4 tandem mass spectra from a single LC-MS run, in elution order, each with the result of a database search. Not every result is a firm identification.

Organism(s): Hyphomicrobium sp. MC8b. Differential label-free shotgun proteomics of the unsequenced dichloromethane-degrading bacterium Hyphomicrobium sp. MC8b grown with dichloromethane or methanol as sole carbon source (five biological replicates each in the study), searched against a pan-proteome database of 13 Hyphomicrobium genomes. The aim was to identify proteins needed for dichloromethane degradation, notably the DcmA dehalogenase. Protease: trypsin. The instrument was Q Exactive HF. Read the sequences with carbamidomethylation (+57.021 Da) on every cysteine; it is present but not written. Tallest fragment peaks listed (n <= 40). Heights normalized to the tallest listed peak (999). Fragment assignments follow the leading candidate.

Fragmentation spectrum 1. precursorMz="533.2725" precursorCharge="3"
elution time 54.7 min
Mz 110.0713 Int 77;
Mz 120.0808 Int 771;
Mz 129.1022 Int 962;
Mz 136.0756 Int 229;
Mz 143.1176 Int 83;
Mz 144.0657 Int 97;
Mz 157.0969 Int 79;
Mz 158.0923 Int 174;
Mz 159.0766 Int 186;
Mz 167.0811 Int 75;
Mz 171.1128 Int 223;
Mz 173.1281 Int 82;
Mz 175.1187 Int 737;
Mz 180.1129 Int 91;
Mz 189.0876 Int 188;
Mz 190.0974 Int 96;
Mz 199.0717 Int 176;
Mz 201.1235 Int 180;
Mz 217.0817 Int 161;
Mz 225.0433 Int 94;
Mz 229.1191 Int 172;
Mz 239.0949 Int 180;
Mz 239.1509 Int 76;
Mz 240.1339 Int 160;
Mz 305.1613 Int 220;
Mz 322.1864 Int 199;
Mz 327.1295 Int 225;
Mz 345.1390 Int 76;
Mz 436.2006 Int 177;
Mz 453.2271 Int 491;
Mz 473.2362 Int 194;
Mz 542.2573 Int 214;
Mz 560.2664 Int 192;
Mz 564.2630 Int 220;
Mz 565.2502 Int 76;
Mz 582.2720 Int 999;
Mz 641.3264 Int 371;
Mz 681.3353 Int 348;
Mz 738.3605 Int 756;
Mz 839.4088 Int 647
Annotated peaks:
y1 175.1187
y2 322.1864
y3 453.2271
y4 582.2720
y5 681.3353
y6 738.3605
y7 839.4088
b2 217.0817
b3 345.1390
b4 473.2362
b5 560.2664
y1-17 158.0923
y2-17 305.1613
y3-17 436.2006
y4-18 564.2630
y4-17 565.2502
b2-18 199.0717
b3-18 327.1295
b5-18 542.2573
b6-18 641.3264
a2 189.0876
int(GV-28) 129.1022
int(GV) 157.0969
int(TG) 159.0766
int(VT-28) 173.1281
int(VT) 201.1235
int(VE) 229.1191
imm F 120.0808
Proposed peptides:
  DTQKSVVTGVEMFR picked at isotope +1, probability 99%
PTMs: none | Precursor neutral mass: 1596.796 Da (M+1 peak)

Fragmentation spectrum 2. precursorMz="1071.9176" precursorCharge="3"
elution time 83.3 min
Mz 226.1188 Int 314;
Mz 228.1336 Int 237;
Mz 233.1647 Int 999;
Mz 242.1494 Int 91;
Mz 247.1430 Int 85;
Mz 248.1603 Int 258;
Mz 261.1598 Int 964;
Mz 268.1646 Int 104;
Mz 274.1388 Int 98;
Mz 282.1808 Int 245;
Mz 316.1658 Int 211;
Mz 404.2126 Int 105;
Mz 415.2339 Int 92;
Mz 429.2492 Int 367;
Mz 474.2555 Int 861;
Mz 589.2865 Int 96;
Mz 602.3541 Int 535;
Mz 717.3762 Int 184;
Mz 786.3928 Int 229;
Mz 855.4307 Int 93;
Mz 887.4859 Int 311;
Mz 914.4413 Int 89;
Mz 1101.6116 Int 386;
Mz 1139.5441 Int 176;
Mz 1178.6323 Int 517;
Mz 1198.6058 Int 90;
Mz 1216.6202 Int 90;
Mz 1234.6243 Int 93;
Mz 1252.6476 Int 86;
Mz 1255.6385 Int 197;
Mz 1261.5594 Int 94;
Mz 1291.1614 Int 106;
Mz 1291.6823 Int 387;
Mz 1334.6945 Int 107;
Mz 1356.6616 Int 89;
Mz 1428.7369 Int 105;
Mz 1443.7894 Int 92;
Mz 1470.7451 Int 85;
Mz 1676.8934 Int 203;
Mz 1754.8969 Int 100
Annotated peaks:
y2 248.1603
y4 474.2555
y5 602.3541
y6 717.3762
y8 887.4859
y10 1101.6116
b2 242.1494
y23-17^2 1291.1614
y24-17^2 1334.6945
int(SVS) 274.1388
Proposed peptides:
  QLVSVSPQQGFLHQFSVLDTLGIDKPETK picked at isotope +2, probability 85%
PTMs: none | Precursor neutral mass: 3212.731 Da (M+2 peak)

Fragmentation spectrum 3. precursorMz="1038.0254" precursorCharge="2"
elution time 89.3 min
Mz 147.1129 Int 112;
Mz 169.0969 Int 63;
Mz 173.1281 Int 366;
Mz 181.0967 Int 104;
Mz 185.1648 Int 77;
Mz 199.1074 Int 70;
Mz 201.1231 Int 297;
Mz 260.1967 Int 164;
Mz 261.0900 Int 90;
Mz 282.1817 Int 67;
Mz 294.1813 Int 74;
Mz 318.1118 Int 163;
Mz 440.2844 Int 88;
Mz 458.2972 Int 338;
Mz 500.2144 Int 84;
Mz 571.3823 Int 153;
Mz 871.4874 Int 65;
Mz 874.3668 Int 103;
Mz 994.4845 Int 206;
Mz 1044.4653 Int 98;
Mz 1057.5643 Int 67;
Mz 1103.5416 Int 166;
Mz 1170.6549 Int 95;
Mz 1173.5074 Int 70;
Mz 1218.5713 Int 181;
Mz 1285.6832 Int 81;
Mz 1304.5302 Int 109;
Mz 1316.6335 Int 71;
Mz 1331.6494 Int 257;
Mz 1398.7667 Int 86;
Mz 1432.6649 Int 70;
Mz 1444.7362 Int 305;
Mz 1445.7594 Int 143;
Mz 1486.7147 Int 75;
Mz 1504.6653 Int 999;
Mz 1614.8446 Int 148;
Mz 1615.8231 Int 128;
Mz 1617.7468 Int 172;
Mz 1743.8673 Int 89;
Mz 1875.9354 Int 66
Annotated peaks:
y1 147.1129
y2 260.1967
y4 458.2972
y5 571.3823
y9 1103.5416
y10 1218.5713
y11 1331.6494
y12 1444.7362
y14 1614.8446
b2 201.1231
b13 1504.6653
b14 1617.7468
y4-18 440.2844
b5-18 500.2144
a2 173.1281
int(PT-18) 181.0967
int(PT) 199.1074
int(ME) 261.0900
int(MEG) 318.1118
Proposed peptides:
  SIMEGILLDTMYDLPTLK + a sodium ion in place of a proton (+21.982 Da) (site open), probability 90%
Precursor neutral mass: 2074.036 Da

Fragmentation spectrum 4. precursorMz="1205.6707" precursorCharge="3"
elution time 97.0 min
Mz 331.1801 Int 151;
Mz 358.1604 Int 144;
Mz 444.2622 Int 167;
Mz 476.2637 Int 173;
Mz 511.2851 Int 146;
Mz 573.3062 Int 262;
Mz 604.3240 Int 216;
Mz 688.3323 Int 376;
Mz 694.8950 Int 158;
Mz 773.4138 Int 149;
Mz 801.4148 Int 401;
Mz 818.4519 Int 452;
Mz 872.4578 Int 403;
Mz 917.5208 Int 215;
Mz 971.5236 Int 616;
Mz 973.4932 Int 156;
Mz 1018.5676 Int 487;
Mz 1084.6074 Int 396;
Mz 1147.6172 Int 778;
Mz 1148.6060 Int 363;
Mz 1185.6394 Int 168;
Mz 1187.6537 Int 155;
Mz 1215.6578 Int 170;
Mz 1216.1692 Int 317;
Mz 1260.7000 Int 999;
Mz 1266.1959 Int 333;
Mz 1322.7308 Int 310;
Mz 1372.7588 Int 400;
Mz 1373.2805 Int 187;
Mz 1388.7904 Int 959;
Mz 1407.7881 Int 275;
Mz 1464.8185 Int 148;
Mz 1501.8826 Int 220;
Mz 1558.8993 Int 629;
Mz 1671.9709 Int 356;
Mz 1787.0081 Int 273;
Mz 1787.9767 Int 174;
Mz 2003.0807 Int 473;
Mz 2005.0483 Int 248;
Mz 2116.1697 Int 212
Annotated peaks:
b3 331.1801
b4 444.2622
b5 573.3062
b6 688.3323
b7 801.4148
b8 872.4578
b9 971.5236
b10 1084.6074
int(LED) 358.1604
Proposed peptides:
  KAMLEDIAVLTGGTVISEDLGIKLETVTLQQLGR picked at isotope +3, probability 75%
  KAMLEDIAVLTGGTVISEDLGIKLETVTLQ[+0.9840]QLGR picked at isotope +2, probability 5%
  KAMLEDIAVLTGGTVISEDLGIKLETVTLQQ[+0.9840]LGR picked at isotope +2, probability 5%
Precursor neutral mass: 3613.990 Da (M+3 peak)